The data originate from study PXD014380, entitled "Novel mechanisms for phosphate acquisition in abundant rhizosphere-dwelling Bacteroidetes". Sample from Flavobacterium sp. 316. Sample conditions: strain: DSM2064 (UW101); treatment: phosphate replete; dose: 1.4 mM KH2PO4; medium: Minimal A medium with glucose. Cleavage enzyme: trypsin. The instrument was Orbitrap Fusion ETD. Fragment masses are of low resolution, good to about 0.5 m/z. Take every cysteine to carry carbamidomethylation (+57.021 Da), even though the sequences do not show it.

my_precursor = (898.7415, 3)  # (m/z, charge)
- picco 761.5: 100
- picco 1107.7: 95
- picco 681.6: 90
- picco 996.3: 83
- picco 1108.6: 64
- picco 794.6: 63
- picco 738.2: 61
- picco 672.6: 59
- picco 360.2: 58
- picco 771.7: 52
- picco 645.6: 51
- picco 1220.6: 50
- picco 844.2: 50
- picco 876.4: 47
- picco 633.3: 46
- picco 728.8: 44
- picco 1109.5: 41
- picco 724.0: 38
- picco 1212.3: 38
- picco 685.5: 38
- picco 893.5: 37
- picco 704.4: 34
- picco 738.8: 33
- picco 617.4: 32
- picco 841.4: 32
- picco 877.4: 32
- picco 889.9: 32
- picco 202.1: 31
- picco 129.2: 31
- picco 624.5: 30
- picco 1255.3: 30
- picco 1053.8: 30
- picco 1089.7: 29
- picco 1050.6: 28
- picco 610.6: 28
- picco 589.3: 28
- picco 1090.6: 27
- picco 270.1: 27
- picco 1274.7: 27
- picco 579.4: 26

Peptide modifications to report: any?
Nope.

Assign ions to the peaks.
360.2: y3 +RGK | 633.3: y6 +TGD | 761.5: y8 +GA | 876.4: y9 +D | 1050.6: y11 +SS | 1107.7: y12 +G | 1220.6: y13 +I | 610.6: y13²⁺ | 1053.8: y20²⁺ | 1255.3: y25²⁺ | 129.2: b2 +AG | 589.3: b8 | 841.4: b10 +DH | 624.5: b13²⁺ +RYS | 681.6: b14²⁺ +N | 738.2: b15²⁺ +L | 794.6: b16²⁺ +I | 645.6: b20³⁺ | 1089.7: y12-H2O | 704.4: y7 or b9 | 996.3: y19²⁺ or b21²⁺ | 1274.7: b27²⁺ or y26-H2O²⁺ | 877.4: y9 iso1 | 1108.6: y12 iso1

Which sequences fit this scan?
AGGSGGSDDHRYSNLIGSSDGATGDRGK
Match probability: 0.99

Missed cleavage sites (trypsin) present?
Yes, 2: after R11 and R26.

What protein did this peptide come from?
Pectate lyase (SAMN02927916_1365, A0ABY0LHB7, Flavobacterium anhuiense), residues 217 to 244.

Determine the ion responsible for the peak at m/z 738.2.
The ion at m/z 738.2 is b15²⁺, corresponding to the first 15 residues (AGGSGGSDDHRYSNL), charge 2+.

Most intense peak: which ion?
The ion at m/z 761.5 is y8, corresponding to the last 8 residues (GATGDRGK), charge 1+.